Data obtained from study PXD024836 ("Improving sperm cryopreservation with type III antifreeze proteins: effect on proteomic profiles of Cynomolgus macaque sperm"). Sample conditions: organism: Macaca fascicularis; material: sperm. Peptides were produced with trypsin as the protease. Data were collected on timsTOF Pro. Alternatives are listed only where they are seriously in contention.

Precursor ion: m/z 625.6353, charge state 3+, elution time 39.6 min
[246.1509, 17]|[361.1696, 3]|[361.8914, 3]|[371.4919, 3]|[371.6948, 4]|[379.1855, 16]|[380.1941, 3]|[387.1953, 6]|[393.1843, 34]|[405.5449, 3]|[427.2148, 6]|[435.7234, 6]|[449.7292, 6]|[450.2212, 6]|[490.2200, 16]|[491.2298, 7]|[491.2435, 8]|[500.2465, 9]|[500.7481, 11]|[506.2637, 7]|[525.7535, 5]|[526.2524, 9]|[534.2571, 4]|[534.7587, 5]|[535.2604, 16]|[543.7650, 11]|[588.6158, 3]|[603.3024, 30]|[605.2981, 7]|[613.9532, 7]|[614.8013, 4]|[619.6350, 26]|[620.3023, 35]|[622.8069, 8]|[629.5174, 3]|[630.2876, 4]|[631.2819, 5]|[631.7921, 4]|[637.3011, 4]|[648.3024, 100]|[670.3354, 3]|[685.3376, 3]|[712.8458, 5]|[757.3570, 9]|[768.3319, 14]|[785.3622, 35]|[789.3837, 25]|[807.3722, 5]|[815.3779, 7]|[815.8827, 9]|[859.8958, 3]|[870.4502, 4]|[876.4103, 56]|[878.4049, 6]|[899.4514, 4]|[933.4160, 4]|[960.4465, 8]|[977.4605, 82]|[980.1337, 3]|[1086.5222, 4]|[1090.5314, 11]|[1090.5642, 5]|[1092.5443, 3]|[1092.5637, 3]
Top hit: RETFNHLTSWLEDAR
Assignment confidence: secure
Modifications: none
Calculated mass: 1873.9071 Da
Explained intensity: 71%
Bond coverage: 11 of 14
Residues the ladder does not order: E2-T3, E12-D13, A14-R15
Assignments: {"b5": 648.3024, "y8": 977.4605, "y7": 876.4103, "b6": 785.3622, "b6++": 393.1843, "y5": 603.3024, "prec-H2O+++": 619.6350, "y6": 789.3837, "y2": 246.1509, "y4": 490.2200, "b6-NH3": 768.3319, "b9++": 543.7650, "y9": 1090.5314, "b13++ iso1": 815.8827, "b8++": 500.2465, "b8-H2O++": 491.2435, "y8-NH3": 960.4465, "a4": 506.2637, "y10-H2O++": 605.2981, "b13++": 815.3779, "b3": 387.1953, "b7++": 449.7292, "b9-H2O++": 534.7587, "b5-NH3": 631.2819, "b5-H2O": 630.2876, "b4": 534.2571, "b9": 1086.5222, "y14++": 859.8958}